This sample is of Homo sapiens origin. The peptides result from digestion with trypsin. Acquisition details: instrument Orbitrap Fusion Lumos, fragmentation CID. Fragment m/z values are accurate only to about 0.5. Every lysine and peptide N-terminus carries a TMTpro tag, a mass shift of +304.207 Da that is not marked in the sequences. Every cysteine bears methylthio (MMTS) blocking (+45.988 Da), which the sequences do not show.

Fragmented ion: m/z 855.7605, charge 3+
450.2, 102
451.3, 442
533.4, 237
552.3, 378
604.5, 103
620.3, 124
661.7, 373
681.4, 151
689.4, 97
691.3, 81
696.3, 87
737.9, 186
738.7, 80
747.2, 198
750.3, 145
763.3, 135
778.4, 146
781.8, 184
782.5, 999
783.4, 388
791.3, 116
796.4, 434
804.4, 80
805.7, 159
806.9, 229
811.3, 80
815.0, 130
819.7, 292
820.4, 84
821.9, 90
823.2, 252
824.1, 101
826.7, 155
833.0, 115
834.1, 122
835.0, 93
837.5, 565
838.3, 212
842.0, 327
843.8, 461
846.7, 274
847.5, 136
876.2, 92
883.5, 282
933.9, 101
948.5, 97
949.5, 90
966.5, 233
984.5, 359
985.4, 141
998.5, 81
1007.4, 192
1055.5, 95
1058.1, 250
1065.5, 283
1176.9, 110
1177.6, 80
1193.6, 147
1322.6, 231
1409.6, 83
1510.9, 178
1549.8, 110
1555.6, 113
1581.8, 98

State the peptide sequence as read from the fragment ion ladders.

The precursor sits at m/z 855.7605 with charge 3+, so the neutral mass is 2564.260 Da.

The y series goes from the C-terminus, and its starting value is water plus a proton (19.018):
y1 451.3: +432.3 = K(+304.21)
y2 552.3: +101.0 = T
y3 681.4: +129.1 = E
y4 796.4: +115.0 = D
y5 883.5: +87.1 = S
y6 984.5: +101.0 = T
y7 1055.5: +71.0 = A
Taking the last y ion from MH+ leaves 1509.8 = a stretch that the mass alone does not identify

We read the b series from the N-terminus, starting from a proton (1.007):
b ion 837.5: +836.5 = a stretch that the mass alone does not identify
b ion 1065.5: +228.0 = a gap, perhaps D + L/I, or E + V, or M + P, or N + N
b ion 1193.6: +128.1 = Q
b ion 1322.6: +129.0 = E
b ion 1409.6: +87.0 = S
b ion 1581.8: +172.2 = a gap, perhaps A + T, or D + G

Across the two ladders, b 1409.6 to the complement of y 1055.5: 101.2 = T

Together the steps give <836.5><228.0>QESTATSDETK, with each open stretch written as its mass.

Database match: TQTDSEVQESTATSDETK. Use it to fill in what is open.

Gap 836.5 -> [+304.2071]-TQTDS (836.420)
Gap 228.0 -> EV (228.111)
Its calculated mass is 2564.259 Da, and the precursor gives 2564.260.

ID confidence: 0.99
Peak labels: 451.3 [y(1)], 552.3 [y(2)], 661.7 [b(9)^2], 681.4 [y(3)], 782.5 [b(12)-H2O^2], 796.4 [y(4)], 833.0 [b(13)-H2O^2], 837.5 [b(5)], 842.0 [b(13)^2], 883.5 [y(5)], 933.9 [b(15)-H2O^2], 948.5 [b(6)-H2O], 984.5 [y(6)], 985.4 [y(6) M+1], 998.5 [b(16)-H2O^2], 1007.4 [b(16)^2], 1055.5 [y(7)], 1058.1 [b(17)^2], 1065.5 [b(7)], 1193.6 [b(8)], 1322.6 [b(9)], 1409.6 [b(10)], 1581.8 [b(12)]